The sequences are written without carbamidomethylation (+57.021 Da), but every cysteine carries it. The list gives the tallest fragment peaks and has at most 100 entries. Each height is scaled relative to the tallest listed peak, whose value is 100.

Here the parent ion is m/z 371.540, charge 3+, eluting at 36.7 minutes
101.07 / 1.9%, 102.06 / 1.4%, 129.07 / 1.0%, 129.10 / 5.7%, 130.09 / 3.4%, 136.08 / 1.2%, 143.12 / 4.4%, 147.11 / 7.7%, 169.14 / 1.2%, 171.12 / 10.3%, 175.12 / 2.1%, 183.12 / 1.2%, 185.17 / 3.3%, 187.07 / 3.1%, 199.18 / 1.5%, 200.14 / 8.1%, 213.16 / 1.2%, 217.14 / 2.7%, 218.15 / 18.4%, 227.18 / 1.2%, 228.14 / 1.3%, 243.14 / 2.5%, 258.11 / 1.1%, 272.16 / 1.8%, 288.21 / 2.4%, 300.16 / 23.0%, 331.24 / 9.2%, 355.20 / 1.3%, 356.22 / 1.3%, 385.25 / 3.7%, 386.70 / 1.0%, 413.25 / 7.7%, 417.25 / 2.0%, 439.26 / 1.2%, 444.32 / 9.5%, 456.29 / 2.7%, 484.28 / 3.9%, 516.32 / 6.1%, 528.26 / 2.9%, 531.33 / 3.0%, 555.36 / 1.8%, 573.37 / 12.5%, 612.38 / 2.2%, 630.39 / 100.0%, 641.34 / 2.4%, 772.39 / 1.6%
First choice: GAVLMITHDR, 90%
Mods: none; Matched intensity: 8%; Cleavages seen: 6 of 9; From protein: ABC transporter ATP-binding protein (BTBSAS_140015, A0A1D2LAS6); Protein's organism: Brochothrix thermosphacta; Observed mass: 1111.598 Da; Stretches of unproven order: G1-A2, T7-D9
Peak identities:
a3: 200.14
y4: 528.26
y5: 641.34
y1: 175.12
a2: 101.07
y6: 772.39
b3: 228.14
b2: 129.07
y6++: 386.70

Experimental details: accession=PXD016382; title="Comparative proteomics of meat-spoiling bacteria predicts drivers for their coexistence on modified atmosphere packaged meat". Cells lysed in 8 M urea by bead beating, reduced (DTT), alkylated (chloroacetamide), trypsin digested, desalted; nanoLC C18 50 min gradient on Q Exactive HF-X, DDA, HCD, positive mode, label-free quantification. Recorded for this sample: material: bacterial cells; medium: meat simulation medium; time: exponential growth phase. Cleavage enzyme: trypsin. The mass spectrometer used was Q Exactive HF-X, with HCD as the fragmentation method.